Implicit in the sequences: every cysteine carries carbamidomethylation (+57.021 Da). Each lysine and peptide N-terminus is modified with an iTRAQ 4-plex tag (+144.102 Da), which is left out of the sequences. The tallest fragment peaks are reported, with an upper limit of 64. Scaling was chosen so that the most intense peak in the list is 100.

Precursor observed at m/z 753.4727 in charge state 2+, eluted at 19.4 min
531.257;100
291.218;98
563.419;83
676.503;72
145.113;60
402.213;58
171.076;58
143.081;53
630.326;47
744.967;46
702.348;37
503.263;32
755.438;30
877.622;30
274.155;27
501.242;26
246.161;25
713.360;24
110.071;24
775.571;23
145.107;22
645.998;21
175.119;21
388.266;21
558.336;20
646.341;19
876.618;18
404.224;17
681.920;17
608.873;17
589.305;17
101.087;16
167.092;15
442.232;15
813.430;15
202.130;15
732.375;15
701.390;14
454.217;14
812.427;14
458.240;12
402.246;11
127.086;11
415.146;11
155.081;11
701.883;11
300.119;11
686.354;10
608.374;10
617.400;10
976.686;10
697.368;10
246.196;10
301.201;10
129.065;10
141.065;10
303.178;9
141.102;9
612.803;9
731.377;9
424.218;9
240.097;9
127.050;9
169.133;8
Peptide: EQEVTVLKK
Estimated probability: 90%
Calculated mass: 1504.9190 Da | Precursor error: +7.9 ppm | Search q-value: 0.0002 | Protein: Myosin-11 (MYH11, P35749) | Protein's organism: Homo sapiens | Residues whose order the peaks leave open: none
Peak annotations: y1 +K (291.22) | y2 +K (563.42) | y3 +L (676.50) | y4 +V (775.57) | y5 +T (876.62) | b1 +E (274.16) | b2 +Q (402.21) | b3 +E (531.26) | b4 +V (630.33) | b5 +T (731.38) | b8 2+ +VLK (608.37) | b5-H2O (713.36) | b6-H2O (812.43) | b6-NH3 (813.43) | a1 (246.16) | a3 (503.26) | prec-NH3 2+ (744.97)

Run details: The sample under study is from Homo sapiens. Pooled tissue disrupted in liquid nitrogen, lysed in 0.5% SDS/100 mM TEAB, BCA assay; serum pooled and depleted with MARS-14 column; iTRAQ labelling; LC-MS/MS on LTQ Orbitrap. Conditions of this sample: material: brain vessel tissue; groups in itraq mix: control and three intracranial aneurysm subgroups (pooled). Digestion was done with trypsin. Precursors were fragmented using HCD; instrument: LTQ Orbitrap.